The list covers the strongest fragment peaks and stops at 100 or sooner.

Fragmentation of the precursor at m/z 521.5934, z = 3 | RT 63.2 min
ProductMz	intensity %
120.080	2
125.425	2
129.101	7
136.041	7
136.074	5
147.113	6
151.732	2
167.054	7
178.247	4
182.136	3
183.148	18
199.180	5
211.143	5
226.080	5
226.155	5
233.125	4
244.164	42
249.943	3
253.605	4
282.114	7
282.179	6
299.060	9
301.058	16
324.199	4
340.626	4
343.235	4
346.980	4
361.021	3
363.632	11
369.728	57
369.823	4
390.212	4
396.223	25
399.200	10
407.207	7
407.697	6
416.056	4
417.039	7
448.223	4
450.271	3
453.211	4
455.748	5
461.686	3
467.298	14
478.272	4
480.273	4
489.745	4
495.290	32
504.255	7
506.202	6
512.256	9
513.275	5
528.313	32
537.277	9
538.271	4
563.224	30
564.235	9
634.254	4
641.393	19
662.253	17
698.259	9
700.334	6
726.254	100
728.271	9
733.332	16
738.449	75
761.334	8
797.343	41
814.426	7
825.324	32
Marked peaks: 147.113 y1, 244.164 y2, 343.235 y3, 528.313 y5, 641.393 y6, 738.449 y7, 369.728 y7(2+), 506.202 b4, 253.605 b4(2+), 563.224 b5, 282.114 b5(2+), 726.254 b6, 363.632 b6(2+), 825.324 b7, 461.686 b8(2+), 129.101 y1-H2O, 226.155 y2-H2O, 662.253 b6-CH4SO, 698.259 a6, 183.148 internal PI-CO, 211.143 internal PI, 282.179 internal PIA, 396.223 internal PIAN, 495.290 internal PIANV
Possible sequences:
1) RSM[Oxidation]DGM[Dioxidation]VPIANVPK [fairly high]
Elemental formula: C64H111N19O22S2
Calculated monoisotopic mass: 1561.7592 Da
Mass error: -0.6 ppm
Bonds covered: 9 of 13
Neutral mass: 1561.758 Da

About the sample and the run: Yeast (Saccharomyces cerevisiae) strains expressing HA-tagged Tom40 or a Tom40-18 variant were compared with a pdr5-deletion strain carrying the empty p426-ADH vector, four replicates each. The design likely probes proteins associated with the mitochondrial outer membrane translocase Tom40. Conditions of this sample: organism: Saccharomyces cerevisiae. Proteins were cut into peptides with trypsin. Fragmentation technique: HCD.